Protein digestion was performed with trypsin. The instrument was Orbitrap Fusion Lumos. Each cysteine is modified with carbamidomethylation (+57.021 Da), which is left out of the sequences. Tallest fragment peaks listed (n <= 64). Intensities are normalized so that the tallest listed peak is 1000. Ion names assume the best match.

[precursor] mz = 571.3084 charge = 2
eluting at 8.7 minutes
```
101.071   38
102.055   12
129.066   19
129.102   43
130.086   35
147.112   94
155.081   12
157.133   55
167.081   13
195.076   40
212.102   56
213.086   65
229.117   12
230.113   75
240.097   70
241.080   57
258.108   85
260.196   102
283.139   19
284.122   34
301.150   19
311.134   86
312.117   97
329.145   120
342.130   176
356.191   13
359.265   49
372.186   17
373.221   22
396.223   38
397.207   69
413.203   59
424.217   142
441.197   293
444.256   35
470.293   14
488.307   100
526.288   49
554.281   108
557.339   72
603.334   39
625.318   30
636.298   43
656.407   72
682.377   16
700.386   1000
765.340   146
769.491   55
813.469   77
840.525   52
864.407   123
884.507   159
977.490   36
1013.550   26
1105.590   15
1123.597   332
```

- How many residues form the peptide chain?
  The peptide is 10 residues long.

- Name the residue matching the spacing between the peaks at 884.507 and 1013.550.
  The match is glutamate (E): gap 129.043, residue mass 129.043.

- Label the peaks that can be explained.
  * 147.112 = y1
* 260.196 = y2
* 359.265 = y3
* 488.307 = y4
* 603.334 = y5
* 700.386 = y6
* 813.469 = y7
* 884.507 = y8
* 1013.550 = y9
* 258.108 = b2
* 329.145 = b3
* 129.102 = y1-H2O
* 130.086 = y1-NH3
* 470.293 = y4-H2O
* 682.377 = y6-H2O
* 240.097 = b2-H2O
* 241.080 = b2-NH3
* 311.134 = b3-H2O
* 312.117 = b3-NH3
* 424.217 = b4-H2O
* 636.298 = b6-H2O
* 765.340 = b7-H2O
* 864.407 = b8-H2O
* 977.490 = b9-H2O
* 101.071 = a1
* 230.113 = a2
* 301.150 = a3
* 213.086 = internal PD
* 229.117 = internal EV
* 342.130 = internal PDE
* 397.207 = internal AIPD
* 441.197 = internal PDEV
* 554.281 = internal PDEVI
* 102.055 = imm. E

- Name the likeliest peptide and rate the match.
  QEAIPDEVIK [very strong]

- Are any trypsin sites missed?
  None were missed.

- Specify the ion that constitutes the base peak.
  You are looking at y6 at m/z 700.386, which corresponds to the last 6 residues (PDEVIK), charge 1+.

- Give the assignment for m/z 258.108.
  It is b2 at m/z 258.108: the first 2 residues (QE), charge 1+.